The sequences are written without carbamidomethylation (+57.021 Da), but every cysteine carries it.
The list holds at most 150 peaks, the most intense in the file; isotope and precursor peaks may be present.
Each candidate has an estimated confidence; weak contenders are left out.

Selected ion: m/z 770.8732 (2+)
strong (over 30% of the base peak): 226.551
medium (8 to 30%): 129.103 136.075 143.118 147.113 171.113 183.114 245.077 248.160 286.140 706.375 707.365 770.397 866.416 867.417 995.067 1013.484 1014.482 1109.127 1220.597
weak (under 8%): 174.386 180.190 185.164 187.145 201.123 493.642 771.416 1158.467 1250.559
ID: GLDELFSTEEATTK
Match confidence: 0.90
Modifications: none; Calculated mass: 1539.7304 Da; Matched intensity: 31%; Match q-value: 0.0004; Protein: SLY1 protein (FOMPIDRAFT_100248, S8FTQ7); Measured neutral mass: 1539.732 Da
Interpreted peaks:
129.103	y1-H2O
143.118	a2
147.113	y1
171.113	b2
248.160	y2
286.140	b3
866.416	y8
867.417	y8+i
1013.484	y9
1014.482	y9+i

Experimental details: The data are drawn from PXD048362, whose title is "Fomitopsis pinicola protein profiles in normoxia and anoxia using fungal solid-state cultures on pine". Biological source: Fomitopsis pinicola. Digestion protease: trypsin. The data come from Orbitrap Exploris 480.